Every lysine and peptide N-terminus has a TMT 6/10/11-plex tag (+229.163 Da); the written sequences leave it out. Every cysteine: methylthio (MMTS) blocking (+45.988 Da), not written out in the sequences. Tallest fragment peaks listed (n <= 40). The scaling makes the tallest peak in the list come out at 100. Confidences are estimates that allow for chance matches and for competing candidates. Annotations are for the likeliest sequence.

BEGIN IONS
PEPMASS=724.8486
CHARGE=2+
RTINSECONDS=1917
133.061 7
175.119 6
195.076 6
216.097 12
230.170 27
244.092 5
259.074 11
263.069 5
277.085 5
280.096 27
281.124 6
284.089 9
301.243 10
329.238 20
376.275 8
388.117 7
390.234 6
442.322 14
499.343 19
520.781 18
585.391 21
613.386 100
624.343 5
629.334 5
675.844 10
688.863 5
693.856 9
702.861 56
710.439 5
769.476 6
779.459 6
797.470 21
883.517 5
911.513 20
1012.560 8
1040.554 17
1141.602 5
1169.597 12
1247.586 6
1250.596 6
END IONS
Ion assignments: 133.06 y1, 280.10 y2, 329.24 b1, 442.32 b2, 499.34 b3, 613.39 b4, 710.44 b5, 797.47 b6, 911.51 b7, 1040.55 b8, 1169.60 b9, 216.10 y2-CH4SO, 263.07 y2-NH3, 779.46 b6-H2O, 301.24 a1, 585.39 a4, 769.48 a6, 883.52 a7, 1012.56 a8, 1141.60 a9, 244.09 NE internal, 259.07 EM[Oxidation]-H2O internal, 277.09 EM[Oxidation] internal, 230.17 cleaved tag
Best match: VLGNPSNEEM[Oxidation]N (0.99)
Backbone bonds with an ion: 10 of 10
Source protein: Myosin light chain 1/3, skeletal muscle isoform (Myl1, P05977)
Measured neutral mass: 1447.683 Da
Peptide ends: one end was not made by the enzyme
Order taken from the database: none

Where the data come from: Sample organism: Mus musculus. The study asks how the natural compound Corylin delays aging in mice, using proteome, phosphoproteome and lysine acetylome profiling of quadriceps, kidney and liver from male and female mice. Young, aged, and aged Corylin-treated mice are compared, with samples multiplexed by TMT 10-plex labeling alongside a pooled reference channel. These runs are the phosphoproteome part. Recorded for this sample: strain: C57BL/6J; material: quadriceps muscle; extract: TiO2 phosphopeptide enrichment (acetyl-lysine flow-through); sex: female; mixed groups: young, aged, aged + Corylin, pooled reference. The proteins had been digested by trypsin. MS instrument: Orbitrap Fusion Lumos.